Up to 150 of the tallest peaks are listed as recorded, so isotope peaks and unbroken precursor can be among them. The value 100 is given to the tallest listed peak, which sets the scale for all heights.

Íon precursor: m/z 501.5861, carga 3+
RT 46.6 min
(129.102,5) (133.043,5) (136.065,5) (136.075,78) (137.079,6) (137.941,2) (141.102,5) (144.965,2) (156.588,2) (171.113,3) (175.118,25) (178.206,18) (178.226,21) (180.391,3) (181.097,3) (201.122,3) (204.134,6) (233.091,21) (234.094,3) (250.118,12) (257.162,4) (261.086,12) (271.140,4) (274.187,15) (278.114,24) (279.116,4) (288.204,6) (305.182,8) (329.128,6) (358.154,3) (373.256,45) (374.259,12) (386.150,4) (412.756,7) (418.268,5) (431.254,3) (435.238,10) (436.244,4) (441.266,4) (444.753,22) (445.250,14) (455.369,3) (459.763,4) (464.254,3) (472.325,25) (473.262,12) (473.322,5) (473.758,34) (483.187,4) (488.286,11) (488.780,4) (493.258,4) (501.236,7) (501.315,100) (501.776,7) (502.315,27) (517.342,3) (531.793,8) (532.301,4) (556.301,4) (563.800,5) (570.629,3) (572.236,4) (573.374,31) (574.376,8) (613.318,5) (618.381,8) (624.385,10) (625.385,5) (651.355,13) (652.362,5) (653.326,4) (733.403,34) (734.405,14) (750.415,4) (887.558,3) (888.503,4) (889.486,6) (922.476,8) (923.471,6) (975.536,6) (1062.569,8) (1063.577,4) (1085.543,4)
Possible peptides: {"YNYSK[+114.0429]C[+57.0215]TVVVR": "near certain, 99%"}
Modifications: a diglycine remnant of ubiquitin on K5 and carbamidomethylation on C6
Chemical formula: C65H103N19O20S
Theoretical neutral mass: 1501.7347 Da
Bond coverage: 9 of 10
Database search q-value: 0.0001
From protein: DNA-dependent protein kinase catalytic subunit (PRKDC, P78527)
Observed mass: 1501.736 Da
Stretches of unproven order: Y1-N2
Peaks accounted for: 133.043 [imm C(cam)], 136.075 [imm Y], 137.079 [imm Y+i], 175.118 [y1], 201.122 [TV internal], 250.118 [a2], 257.162 [y2-NH3], 261.086 [b2-NH3], 274.187 [y2], 278.114 [b2], 279.116 [b2+i], 373.256 [y3], 374.259 [y3+i], 472.325 [y4], 531.793 [y8^2], 573.374 [y5], 574.376 [y5+i], 613.318 [y9^2], 733.403 [y6], 734.405 [y6+i], 975.536 [y7], 1062.569 [y8], 1063.577 [y8+i]

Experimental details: The sample material stems from Homo sapiens. Conditions of this sample: strain: HEK293T; material: cells; genotype: mysterin RING finger and RZ finger mutant (H4014N/H4509A) overexpression; extract: K-ε-GG ubiquitin remnant peptide enrichment. Enzymatic digestion was performed using trypsin. Fragmentation was carried out by HCD, with Orbitrap Fusion Lumos as the instrument.